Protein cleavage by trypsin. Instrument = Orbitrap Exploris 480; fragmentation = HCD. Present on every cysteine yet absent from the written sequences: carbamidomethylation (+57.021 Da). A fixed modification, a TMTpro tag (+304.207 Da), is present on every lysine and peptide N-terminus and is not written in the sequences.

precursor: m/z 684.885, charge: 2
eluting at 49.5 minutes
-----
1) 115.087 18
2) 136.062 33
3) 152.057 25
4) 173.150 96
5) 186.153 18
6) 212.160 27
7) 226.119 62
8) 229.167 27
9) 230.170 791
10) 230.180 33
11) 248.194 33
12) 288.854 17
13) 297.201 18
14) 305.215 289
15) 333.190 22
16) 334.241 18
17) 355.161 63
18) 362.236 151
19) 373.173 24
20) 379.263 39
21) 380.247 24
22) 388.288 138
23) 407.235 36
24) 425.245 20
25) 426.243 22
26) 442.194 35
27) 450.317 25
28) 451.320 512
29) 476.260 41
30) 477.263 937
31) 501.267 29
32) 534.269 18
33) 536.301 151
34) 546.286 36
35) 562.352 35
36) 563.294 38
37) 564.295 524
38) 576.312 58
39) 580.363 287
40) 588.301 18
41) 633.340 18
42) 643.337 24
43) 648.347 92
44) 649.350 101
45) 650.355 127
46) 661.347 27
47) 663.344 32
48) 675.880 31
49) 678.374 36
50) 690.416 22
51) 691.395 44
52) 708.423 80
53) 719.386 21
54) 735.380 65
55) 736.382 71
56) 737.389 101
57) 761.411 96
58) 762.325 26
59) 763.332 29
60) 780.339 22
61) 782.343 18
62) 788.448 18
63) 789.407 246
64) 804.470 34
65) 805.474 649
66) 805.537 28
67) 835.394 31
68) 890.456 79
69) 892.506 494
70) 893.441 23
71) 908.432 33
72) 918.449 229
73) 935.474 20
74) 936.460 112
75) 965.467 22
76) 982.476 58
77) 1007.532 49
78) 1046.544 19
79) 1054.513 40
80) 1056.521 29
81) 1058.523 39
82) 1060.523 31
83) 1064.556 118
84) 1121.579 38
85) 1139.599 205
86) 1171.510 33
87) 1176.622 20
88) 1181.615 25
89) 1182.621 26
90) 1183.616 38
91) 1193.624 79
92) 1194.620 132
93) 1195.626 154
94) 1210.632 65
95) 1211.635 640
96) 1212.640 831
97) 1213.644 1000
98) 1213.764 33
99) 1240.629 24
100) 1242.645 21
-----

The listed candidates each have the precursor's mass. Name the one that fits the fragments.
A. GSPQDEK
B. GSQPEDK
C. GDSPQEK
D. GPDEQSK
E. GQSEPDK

Option C: GDSPQEK. Matches among the b and y ions: 6 for A, 4 for B, 12 for C, 4 for D and 4 for E.

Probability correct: 99%
Labelled peaks: 305.22 [whole tag] | 334.24 [a1] | 355.16 [PQE internal] | 362.24 [b1] | 442.19 [SPQE internal] | 451.32 [y1] | 477.26 [b2] | 536.30 [a3] | 546.29 [b3-18] | 562.35 [y2-18] | 564.30 [b3] | 580.36 [y2] | 643.34 [b4-18] | 661.35 [b4] | 675.88 [p-18^2+] | 690.42 [y3-18] | 691.40 [y3-17] | 708.42 [y3] | 761.41 [a5] | 788.45 [y4-17] | 789.41 [b5] | 805.47 [y4] | 890.46 [a6] | 892.51 [y5] | 918.45 [b6] | 1007.53 [y6]